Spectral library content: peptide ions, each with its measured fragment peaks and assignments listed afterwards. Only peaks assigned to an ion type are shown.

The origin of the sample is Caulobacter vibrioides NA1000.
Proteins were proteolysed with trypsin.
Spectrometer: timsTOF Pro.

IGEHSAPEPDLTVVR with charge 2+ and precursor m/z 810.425
437.217 5 b4
474.308 3 y4
506.236 5 b5-H2O
524.250 8 b5
577.272 8 b6-H2O
587.382 4 y5
595.283 12 b6
660.843 3 y12++
685.399 2 y6-NH3
799.470 1 y7
801.406 9 precursor-H2O++
821.371 6 b8
1025.557 15 y9
1183.641 7 y11
1619.846 100 precursor
Confidence: almost certain